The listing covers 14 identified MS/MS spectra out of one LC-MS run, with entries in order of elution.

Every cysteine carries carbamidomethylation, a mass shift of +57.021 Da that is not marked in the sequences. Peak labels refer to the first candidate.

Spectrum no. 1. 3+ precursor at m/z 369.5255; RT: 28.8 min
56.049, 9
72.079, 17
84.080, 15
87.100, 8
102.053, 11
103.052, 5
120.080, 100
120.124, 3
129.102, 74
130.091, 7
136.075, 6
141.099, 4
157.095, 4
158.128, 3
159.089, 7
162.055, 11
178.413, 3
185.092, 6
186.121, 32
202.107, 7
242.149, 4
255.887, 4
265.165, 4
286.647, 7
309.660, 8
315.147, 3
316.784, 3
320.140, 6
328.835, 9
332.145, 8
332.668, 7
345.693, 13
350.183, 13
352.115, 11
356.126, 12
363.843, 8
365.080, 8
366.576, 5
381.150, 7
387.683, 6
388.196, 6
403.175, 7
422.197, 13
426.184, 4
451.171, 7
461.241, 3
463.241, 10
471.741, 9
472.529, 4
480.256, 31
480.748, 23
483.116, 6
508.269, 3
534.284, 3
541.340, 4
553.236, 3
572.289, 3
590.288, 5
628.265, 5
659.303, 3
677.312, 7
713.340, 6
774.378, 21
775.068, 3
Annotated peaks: 120.08 is imm(F); 129.10 is y1-H2O; 480.26 is y8²⁺; 774.38 is b7; 84.08 is imm(K-NH3); 102.05 is imm(E); 471.74 is y8-NH3²⁺; 363.84 is precursor-NH3³⁺; 159.09 is imm(W); 286.65 is y4-H2O²⁺; 677.31 is y5; 590.29 is y4; 315.15 is b6-NH3²⁺; 659.30 is y5-H2O; 572.29 is y4-H2O
Peptide matches: {"FGKPSEQWK": 0.98}
Molecular formula: C52H75N13O14; Bond coverage: 4 of 8

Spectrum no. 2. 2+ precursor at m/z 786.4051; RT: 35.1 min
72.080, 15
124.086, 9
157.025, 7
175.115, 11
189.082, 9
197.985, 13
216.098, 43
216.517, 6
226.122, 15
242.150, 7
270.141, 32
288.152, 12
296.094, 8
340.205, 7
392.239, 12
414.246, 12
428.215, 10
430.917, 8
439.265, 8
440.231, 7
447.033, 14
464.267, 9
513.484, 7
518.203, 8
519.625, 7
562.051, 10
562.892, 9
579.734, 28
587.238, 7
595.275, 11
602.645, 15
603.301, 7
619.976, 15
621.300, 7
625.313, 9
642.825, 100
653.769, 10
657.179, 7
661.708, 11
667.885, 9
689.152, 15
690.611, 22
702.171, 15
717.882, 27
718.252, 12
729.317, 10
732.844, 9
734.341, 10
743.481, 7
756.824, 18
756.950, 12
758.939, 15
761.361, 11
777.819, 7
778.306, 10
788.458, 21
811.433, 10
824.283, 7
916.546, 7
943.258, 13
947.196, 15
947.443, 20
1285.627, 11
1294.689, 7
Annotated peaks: 642.83 is y11²⁺; 270.14 is b3-H2O; 72.08 is imm(V); 288.15 is b3; 761.36 is y6; 175.12 is y1; 811.43 is b8; 440.23 is y3; 603.30 is y4
Peptide matches: {"STVPQLGQTGYHQR": 0.90}
Molecular formula: C67H106N22O22; Bond coverage: 5 of 13

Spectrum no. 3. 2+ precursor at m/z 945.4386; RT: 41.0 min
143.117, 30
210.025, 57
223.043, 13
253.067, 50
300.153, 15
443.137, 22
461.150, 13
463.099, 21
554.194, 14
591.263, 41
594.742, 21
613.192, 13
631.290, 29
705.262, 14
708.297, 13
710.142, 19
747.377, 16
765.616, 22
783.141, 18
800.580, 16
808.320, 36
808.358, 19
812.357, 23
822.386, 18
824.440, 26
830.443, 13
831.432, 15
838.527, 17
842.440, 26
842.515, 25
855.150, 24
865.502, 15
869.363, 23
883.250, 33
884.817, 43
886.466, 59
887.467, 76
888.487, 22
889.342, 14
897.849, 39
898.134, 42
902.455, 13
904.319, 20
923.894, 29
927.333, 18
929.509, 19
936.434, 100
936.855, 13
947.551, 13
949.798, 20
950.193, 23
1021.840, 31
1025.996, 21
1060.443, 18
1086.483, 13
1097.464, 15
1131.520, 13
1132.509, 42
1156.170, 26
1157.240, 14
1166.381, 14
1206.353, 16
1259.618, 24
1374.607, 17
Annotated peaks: 936.43 is precursor-H2O²⁺; 1259.62 is y11; 443.14 is b4-H2O; 1060.44 is b10; 1131.52 is y10; 461.15 is b4; 830.44 is y7
Peptide matches: {"ESEDAVKGEDIAEEVNR": 0.90}
Molecular formula: C76H124N22O34; Bond coverage: 4 of 16

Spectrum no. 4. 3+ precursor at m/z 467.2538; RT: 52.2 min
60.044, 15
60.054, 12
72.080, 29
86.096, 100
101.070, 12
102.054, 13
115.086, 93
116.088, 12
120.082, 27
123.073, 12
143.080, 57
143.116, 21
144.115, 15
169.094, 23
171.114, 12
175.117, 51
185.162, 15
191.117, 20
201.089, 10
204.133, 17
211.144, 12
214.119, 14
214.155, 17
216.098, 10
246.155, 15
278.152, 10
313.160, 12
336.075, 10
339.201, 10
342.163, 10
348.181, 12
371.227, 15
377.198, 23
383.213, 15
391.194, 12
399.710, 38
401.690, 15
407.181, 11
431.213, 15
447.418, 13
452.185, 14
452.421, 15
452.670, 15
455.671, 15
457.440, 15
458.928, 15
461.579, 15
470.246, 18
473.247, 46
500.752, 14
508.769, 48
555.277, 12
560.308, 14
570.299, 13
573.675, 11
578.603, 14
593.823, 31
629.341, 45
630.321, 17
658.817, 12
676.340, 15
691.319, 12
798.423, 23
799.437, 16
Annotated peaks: 86.10 is imm(L/I); 115.09 is a2; 143.08 is b2; 175.12 is y1; 508.77 is y9²⁺; 473.25 is y8²⁺; 629.34 is y12²⁺; 399.71 is y7²⁺; 593.82 is y11²⁺; 120.08 is imm(F); 798.42 is y7; 143.12 is int. GI-CO; 470.25 is y4; 383.21 is y3; 246.16 is y2; 60.04 is imm(S); 461.58 is precursor-NH3³⁺; 214.12 is b3; 171.11 is int. GI; 391.19 is y7-NH3²⁺; 116.09 is a2 iso1; 101.07 is imm(Q); 216.10 is int. SQ
Peptide matches: {"AAAGIAFSQLSHAR": 0.99}
Molecular formula: C61H98N20O18; Bond coverage: 9 of 13

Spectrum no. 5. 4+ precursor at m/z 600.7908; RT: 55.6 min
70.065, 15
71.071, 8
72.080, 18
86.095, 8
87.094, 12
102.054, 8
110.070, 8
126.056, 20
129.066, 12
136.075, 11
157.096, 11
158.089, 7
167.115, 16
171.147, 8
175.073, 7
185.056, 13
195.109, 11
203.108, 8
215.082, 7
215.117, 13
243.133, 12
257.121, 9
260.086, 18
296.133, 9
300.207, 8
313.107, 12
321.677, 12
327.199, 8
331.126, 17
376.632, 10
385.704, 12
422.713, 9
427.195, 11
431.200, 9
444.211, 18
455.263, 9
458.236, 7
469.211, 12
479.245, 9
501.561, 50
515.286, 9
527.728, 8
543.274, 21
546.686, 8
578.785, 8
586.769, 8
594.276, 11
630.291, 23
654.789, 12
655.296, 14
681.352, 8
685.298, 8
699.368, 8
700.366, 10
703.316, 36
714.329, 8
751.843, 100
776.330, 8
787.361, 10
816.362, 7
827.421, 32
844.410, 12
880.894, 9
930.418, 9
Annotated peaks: 751.84 is y14²⁺; 501.56 is y14³⁺; 703.32 is y13²⁺; 827.42 is b10; 630.29 is y5; 543.27 is b6; 72.08 is imm(V); 444.21 is b5; 260.09 is b3; 331.13 is b4; 70.07 is imm(P); 655.30 is y12²⁺ iso1; 185.06 is b2-H2O; 129.07 is int. GA; 654.79 is y12²⁺; 469.21 is y13³⁺; 427.20 is y4-NH3; 157.10 is int. VG; 787.36 is y15²⁺; 296.13 is int. GTH; 681.35 is b8-H2O; 699.37 is b8; 86.10 is imm(L/I); 110.07 is imm(H); 175.07 is a2
Peptide matches: {"DSGAIVVGAGAPPPGTHGNDWGPDR": 0.90}
Molecular formula: C103H154N32O35; Bond coverage: 10 of 24

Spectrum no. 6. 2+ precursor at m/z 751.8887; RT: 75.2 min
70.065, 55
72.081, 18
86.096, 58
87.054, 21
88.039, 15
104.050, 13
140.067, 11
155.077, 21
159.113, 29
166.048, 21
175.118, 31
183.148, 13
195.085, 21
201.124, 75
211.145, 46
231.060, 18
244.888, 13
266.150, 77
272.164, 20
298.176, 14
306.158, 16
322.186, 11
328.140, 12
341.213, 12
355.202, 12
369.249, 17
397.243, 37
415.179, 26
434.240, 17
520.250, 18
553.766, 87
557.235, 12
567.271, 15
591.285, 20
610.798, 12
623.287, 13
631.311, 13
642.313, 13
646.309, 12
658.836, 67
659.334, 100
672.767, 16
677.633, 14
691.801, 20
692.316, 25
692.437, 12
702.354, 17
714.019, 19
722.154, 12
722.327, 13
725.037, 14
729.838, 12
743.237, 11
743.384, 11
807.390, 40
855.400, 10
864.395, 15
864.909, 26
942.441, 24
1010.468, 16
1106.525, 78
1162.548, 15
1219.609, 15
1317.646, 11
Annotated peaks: 659.33 is y12²⁺ iso1; 553.77 is y10²⁺; 1106.53 is y10; 266.15 is b3-H2O; 658.84 is y12²⁺; 86.10 is imm(L/I); 70.07 is imm(P); 397.24 is b4; 175.12 is y1; 159.11 is a2; 72.08 is imm(V); 369.25 is a4; 702.35 is y13²⁺; 1219.61 is y11; 88.04 is imm(D); 298.18 is int. SPL
Peptide matches: {"VSPLPGLTDGYMPR": 0.90}
Molecular formula: C67H107N17O20S; Bond coverage: 5 of 13

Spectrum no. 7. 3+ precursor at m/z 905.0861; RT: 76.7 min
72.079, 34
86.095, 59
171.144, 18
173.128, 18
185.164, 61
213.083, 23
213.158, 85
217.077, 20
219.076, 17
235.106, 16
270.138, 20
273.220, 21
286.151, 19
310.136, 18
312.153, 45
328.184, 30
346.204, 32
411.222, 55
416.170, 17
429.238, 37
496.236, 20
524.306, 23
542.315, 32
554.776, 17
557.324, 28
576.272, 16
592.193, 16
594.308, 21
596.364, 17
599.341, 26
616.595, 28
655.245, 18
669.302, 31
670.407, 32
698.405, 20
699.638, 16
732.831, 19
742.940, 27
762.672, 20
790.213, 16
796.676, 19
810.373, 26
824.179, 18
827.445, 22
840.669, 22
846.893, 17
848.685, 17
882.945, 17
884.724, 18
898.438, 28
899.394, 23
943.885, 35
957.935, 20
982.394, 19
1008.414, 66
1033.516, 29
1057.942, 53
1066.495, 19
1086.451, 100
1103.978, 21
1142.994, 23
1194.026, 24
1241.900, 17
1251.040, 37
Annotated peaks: 1086.45 is y20²⁺; 213.16 is b2; 1008.41 is y18²⁺; 185.16 is a2; 86.10 is imm(L/I); 411.22 is b4-H2O; 1057.94 is y19²⁺; 1251.04 is y23²⁺; 943.89 is y17²⁺; 72.08 is imm(V); 670.41 is a7; 542.32 is b5; 669.30 is y12²⁺; 328.18 is b3; 599.34 is b6; 899.39 is precursor-NH3³⁺; 1142.99 is y21²⁺; 524.31 is b5-H2O; 827.45 is b8; 698.41 is b7; 286.15 is y2-H2O; 235.11 is int. FS
Peptide matches: {"LVDTLGVEFDGDDGGDREFSDAVER": 0.90}
Molecular formula: C114H173N31O46; Bond coverage: 8 of 24

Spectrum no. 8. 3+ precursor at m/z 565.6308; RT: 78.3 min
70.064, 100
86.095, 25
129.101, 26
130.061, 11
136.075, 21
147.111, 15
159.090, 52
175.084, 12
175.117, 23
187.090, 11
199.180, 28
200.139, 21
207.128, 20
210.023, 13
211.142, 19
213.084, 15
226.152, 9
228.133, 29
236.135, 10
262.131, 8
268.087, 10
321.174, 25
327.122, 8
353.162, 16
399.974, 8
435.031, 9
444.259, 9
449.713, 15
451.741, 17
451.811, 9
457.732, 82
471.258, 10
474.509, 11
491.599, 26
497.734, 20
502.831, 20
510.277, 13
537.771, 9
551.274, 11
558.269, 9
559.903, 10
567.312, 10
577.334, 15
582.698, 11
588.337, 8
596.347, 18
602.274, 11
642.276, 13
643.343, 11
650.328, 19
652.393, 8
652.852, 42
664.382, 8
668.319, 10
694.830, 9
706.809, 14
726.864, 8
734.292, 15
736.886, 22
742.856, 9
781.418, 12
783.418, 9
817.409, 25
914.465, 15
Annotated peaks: 70.06 is imm(P); 457.73 is y8²⁺; 159.09 is imm(W); 129.10 is y1-H2O; 86.10 is imm(L/I); 817.41 is y7; 211.14 is b2; 577.33 is b6-H2O; 147.11 is y1; 914.47 is y8; 781.42 is b7; 236.14 is y4-H2O²⁺; 471.26 is y4-H2O; 588.34 is y5
Peptide matches: {"LPPISSWPDNVNLDK": 0.90}
Molecular formula: C77H119N19O24; Bond coverage: 5 of 14

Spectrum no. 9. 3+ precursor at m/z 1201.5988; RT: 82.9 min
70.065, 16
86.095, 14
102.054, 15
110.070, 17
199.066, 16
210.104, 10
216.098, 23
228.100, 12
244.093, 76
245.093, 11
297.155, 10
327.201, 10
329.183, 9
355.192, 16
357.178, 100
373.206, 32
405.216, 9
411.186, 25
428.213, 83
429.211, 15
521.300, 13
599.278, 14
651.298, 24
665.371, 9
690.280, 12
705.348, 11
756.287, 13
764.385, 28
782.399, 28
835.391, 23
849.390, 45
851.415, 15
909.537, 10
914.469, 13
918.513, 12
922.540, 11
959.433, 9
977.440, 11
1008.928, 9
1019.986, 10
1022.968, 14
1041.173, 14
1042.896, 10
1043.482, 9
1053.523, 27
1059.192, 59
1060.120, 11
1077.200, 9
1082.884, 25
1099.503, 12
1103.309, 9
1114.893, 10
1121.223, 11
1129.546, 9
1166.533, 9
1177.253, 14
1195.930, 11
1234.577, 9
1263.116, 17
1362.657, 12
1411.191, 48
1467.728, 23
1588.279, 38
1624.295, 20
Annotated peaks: 357.18 is b3; 428.21 is b4; 244.09 is b2; 1411.19 is y26²⁺; 849.39 is y7; 1588.28 is y30²⁺; 373.21 is y3; 782.40 is b8; 764.39 is b8-H2O; 411.19 is b4-NH3; 651.30 is y5; 216.10 is a2; 835.39 is y14²⁺; 1467.73 is y27²⁺; 110.07 is imm(H); 1263.12 is y23²⁺; 355.19 is y3-H2O; 70.07 is imm(P); 102.05 is imm(E); 86.10 is imm(L/I); 1362.66 is y25²⁺; 1195.93 is precursor-NH3³⁺; 977.44 is y8; 327.20 is int. NIV; 297.16 is int. PAQ; 329.18 is a3; 959.43 is y8-H2O; 1129.55 is y20²⁺
Peptide matches: {"NEIAPGSLPAQGPLPTSFGVHNDNIVQPTYDPEK": 0.90}
Molecular formula: C160H244N42O53; Bond coverage: 13 of 33

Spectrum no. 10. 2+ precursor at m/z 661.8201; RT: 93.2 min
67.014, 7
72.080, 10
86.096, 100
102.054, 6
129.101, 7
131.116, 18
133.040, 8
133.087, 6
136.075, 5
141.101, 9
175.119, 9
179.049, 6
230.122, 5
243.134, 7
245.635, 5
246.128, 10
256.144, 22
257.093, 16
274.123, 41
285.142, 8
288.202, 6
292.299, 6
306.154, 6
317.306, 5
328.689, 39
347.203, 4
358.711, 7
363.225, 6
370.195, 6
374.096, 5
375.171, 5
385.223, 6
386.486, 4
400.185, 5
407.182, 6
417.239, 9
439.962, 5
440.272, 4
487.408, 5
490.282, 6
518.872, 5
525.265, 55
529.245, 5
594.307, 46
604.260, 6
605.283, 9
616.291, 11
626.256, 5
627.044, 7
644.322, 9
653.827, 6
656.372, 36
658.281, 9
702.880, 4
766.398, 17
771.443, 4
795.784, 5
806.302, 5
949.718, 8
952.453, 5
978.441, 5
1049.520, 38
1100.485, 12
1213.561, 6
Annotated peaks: 86.10 is imm(L/I); 525.27 is y8²⁺; 274.12 is b2; 1049.52 is y8; 766.40 is y6; 246.13 is a2; 175.12 is y1; 605.28 is y9²⁺; 102.05 is imm(E); 306.15 is y2; 490.28 is y4; 952.45 is y7
Peptide matches: {"LCPWFEIAMR": 0.99}
Molecular formula: C61H91N15O14S2; Bond coverage: 7 of 9

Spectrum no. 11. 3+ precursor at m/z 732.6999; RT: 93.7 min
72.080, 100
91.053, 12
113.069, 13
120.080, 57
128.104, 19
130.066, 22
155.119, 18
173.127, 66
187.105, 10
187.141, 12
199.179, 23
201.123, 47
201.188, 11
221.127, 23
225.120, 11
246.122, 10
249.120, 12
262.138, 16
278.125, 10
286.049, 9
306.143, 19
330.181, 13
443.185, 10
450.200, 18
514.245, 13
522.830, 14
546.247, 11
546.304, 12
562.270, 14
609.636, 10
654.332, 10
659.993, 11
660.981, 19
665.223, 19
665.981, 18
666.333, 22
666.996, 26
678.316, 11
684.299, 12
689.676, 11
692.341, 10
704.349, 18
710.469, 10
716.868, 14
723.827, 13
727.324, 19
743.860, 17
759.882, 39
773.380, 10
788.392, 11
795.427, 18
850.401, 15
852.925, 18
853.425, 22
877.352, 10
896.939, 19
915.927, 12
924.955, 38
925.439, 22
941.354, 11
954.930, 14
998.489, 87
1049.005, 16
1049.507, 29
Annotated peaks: 72.08 is imm(V); 998.49 is y17²⁺; 173.13 is a2; 120.08 is imm(F); 201.12 is b2; 759.88 is y13²⁺; 924.96 is y16²⁺; 1049.51 is y18²⁺ iso1; 221.13 is int. TF-CO; 853.43 is y14²⁺ iso1; 306.14 is int. TFG; 450.20 is y4; 852.93 is y14²⁺; 743.86 is b13²⁺; 1049.01 is y18²⁺; 262.14 is y2; 330.18 is b3-H2O; 249.12 is int. TF; 678.32 is b6; 692.34 is y6-H2O
Peptide matches: {"VTFGSWSPERPELIFGMDK": 0.90}
Molecular formula: C101H150N24O29S; Bond coverage: 8 of 18

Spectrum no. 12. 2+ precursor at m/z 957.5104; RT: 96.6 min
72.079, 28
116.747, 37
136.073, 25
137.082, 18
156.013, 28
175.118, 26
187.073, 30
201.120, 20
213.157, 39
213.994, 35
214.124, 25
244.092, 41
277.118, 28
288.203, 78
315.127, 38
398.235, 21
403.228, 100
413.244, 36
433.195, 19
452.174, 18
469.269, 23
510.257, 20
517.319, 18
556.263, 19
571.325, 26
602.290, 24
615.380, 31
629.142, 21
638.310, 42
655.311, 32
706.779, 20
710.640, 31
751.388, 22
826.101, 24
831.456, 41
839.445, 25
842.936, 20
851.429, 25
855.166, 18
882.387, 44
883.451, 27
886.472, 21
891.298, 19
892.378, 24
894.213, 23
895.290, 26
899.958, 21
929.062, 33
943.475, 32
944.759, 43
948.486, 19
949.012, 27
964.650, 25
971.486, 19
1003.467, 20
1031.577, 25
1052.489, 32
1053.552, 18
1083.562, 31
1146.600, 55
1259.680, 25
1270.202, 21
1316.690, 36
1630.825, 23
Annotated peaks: 403.23 is y3; 288.20 is y2; 1146.60 is y10; 638.31 is b7-NH3; 244.09 is int. EN; 831.46 is y7; 213.16 is b2; 315.13 is int. AEN; 413.24 is b4; 1316.69 is y12; 1083.56 is b11; 615.38 is y5; 72.08 is imm(V); 883.45 is b9; 949.01 is precursor-NH3²⁺; 175.12 is y1; 1031.58 is y9; 1259.68 is y11; 851.43 is y16²⁺; 1630.83 is y15; 751.39 is y14²⁺; 842.94 is y16-NH3²⁺; 510.26 is b5-NH3
Peptide matches: {"VLAENAGLDSIDTLVDLR": 0.99}
Molecular formula: C82H140N22O30; Bond coverage: 12 of 17

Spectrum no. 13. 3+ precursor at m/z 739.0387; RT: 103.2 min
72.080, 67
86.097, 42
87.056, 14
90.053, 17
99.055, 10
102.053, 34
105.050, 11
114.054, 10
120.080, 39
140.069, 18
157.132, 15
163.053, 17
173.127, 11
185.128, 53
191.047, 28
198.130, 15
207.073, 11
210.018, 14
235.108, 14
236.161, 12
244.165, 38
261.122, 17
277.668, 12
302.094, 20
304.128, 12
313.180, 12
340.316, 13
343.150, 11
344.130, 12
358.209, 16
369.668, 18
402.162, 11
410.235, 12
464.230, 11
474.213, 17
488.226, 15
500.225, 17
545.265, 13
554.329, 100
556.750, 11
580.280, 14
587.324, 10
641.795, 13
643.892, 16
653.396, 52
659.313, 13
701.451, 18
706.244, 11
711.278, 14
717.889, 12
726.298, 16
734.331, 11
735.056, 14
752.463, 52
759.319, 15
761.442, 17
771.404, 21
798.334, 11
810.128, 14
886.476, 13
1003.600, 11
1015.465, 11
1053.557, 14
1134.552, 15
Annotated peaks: 554.33 is y5; 72.08 is imm(V); 185.13 is b2; 752.46 is y7; 653.40 is y6; 86.10 is imm(L/I); 120.08 is imm(F); 244.17 is y2; 102.05 is imm(E); 771.40 is b7; 358.21 is y3; 157.13 is a2; 1053.56 is y10; 87.06 is imm(N); 277.67 is y5²⁺; 1015.47 is b9
Peptide matches: {"AIMDNLIEDFDGEVVPVNPK": 0.90}
Molecular formula: C98H155N23O33S; Bond coverage: 9 of 19

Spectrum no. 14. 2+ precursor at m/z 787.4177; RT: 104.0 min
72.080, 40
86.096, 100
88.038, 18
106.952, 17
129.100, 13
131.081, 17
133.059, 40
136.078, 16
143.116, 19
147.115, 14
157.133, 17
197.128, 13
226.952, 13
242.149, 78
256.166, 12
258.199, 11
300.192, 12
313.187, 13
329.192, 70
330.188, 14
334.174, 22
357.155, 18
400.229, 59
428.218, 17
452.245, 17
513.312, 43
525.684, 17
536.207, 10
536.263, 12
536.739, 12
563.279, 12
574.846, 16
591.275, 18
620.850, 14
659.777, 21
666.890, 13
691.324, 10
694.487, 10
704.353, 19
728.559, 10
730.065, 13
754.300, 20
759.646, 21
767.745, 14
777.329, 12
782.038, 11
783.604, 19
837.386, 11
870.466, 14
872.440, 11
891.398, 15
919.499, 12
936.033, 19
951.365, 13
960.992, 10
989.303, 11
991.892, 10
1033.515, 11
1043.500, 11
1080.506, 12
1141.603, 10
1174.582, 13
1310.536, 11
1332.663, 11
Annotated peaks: 86.10 is imm(L/I); 242.15 is b3; 329.19 is y3; 400.23 is y4; 513.31 is y5; 704.35 is b7; 88.04 is imm(D); 591.28 is b6; 136.08 is imm(Y); 870.47 is y8; 313.19 is b4; 256.17 is int. ALA; 563.28 is a6; 1043.50 is b10-H2O
Peptide matches: {"GALADYLDELIAPGR": 0.99}
Molecular formula: C70H112N18O23; Bond coverage: 7 of 14

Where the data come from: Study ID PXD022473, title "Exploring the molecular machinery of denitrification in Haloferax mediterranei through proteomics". Sample organism: Haloferax mediterranei ATCC 33500. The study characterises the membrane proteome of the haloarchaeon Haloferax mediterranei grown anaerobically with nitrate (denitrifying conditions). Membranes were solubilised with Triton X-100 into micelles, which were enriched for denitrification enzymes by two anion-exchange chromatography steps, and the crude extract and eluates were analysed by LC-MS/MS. Sample conditions: strain: R-4 (ATCC 33500); material: membrane fraction (detergent micelles); genotype: wild type; treatment: anaerobic with 50 mM nitrate (denitrifying); time: 6 days anaerobic incubation; medium: 20% salt water with 0.5% yeast extract; extract: Triton X-100 solubilised membrane proteins; method: reversed-phase peptide LC, positive ESI QTOF, Auto MS/MS. Protein cleavage by trypsin. Fragmentation type: CID.